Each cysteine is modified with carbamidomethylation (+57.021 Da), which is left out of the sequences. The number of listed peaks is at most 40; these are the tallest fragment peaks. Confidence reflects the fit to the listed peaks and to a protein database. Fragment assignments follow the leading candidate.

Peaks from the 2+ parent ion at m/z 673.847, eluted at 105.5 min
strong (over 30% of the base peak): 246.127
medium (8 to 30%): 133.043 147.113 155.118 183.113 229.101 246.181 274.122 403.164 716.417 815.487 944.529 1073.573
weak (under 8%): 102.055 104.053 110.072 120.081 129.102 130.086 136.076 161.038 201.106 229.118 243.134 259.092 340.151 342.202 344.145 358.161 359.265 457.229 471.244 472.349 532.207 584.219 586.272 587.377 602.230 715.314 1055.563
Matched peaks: 102.055 = E immonium, 129.102 = y1-18, 130.086 = y1-17, 133.043 = a1, 147.113 = y1, 229.118 = int(EV), 243.134 = int(LE), 246.127 = a2, 246.181 = y2, 259.092 = int(EE), 274.122 = b2, 340.151 = int(EEV-18), 342.202 = int(DLI), 344.145 = int(VED), 358.161 = int(EEV), 359.265 = y3, 403.164 = b3, 457.229 = int(VEDL), 471.244 = int(LEEV), 472.349 = y4, 532.207 = b4, 587.377 = y5, 716.417 = y6, 815.487 = y7, 944.529 = y8, 1055.563 = y9-18, 1073.573 = y9
Matches:
1. CLEEVEDLIVK	secure, 99%
Formula: C58H99N13O21S
Theoretical neutral mass: 1345.6799 Da
Matched intensity: 80%
Cleavages seen: 9 of 10
Precursor neutral mass: 1345.679 Da
Stretches of unproven order: C1-L2

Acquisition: Sample species: Dicentrarchus labrax. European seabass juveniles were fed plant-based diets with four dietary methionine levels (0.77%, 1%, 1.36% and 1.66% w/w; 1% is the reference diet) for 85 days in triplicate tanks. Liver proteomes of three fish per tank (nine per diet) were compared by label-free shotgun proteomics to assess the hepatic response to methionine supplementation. Experimental condition: material: liver; time: 85 days of feeding. Protease used: trypsin. MS/MS acquired on Q Exactive.